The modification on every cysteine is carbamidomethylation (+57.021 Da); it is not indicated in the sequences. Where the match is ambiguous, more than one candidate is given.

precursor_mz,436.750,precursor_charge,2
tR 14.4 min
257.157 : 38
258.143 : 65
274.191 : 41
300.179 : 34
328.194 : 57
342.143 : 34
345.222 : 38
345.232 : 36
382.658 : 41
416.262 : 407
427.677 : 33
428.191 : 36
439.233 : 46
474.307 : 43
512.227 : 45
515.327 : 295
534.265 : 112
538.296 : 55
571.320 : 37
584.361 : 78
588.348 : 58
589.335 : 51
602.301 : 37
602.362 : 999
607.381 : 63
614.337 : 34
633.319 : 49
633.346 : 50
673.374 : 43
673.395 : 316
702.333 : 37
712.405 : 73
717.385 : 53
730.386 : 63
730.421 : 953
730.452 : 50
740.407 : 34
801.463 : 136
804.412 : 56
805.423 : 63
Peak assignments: y2 = 274.191 | y3 = 345.222 | y4 = 416.262 | y5 = 515.327 | y6 = 602.362 | y7 = 673.395 | y8 = 730.421 | y9 = 801.463 | y2-17 = 257.157 | y3-17 = 328.194 | y6-18 = 584.361 | y8-18 = 712.405 | b6-18 = 439.233 | int(ASV) = 258.143
Hits:
#1 AAGASVAAVR - 0.99
Calculated monoisotopic mass: 871.4876 Da; Observed mass: 871.485 Da

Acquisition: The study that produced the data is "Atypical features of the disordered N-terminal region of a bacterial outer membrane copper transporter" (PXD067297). organism=Caulobacter vibrioides NA1000. The sample: strain: NA1000; medium: PYE. The digestion used trypsin. Run on timsTOF Pro.